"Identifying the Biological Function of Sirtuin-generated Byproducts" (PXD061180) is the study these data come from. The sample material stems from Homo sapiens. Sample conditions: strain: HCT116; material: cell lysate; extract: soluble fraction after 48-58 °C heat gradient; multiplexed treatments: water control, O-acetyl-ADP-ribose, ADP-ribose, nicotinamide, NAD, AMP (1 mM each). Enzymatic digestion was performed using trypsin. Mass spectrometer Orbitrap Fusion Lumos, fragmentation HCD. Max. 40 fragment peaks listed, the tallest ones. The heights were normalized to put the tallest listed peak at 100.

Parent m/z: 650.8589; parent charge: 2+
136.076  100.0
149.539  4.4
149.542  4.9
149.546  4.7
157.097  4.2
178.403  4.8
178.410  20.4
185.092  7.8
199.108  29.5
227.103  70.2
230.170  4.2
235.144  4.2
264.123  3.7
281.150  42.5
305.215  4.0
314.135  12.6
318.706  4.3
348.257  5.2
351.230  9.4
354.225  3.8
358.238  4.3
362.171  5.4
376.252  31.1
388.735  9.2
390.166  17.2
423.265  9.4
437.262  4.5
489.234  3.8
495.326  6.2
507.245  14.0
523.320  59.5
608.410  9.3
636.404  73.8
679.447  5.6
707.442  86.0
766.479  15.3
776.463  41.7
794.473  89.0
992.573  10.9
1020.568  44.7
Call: (tmtpro)-AFLASPEYV
Confidence: secure, 99%
Formula: C56[13C]7H94N10[15N]2O17; Mass error: -0.2 ppm; Cleavages seen: 6 of 8; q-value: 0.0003; From protein: Glutathione S-transferase P (GSTP1, P09211); Location: 192-200; Species: Homo sapiens; Residues the ladder does not order: P6-E7, Y8-V9
Labelled peaks: 136.08 = Y immonium, 157.10 = internal SP-CO, 185.09 = internal SP, 199.11 = internal PE-CO, 227.10 = internal PE, 281.15 = y(2), 305.22 = intact tag, 314.14 = internal SPE, 348.26 = a(1), 376.25 = b(1), 390.17 = internal PEY, 489.23 = y(4)-H2O, 495.33 = a(2), 507.25 = y(4), 523.32 = b(2), 608.41 = a(3), 636.40 = b(3), 679.45 = a(4), 707.44 = b(4), 766.48 = a(5), 776.46 = b(5)-H2O, 794.47 = b(5), 992.57 = a(7), 1020.57 = b(7)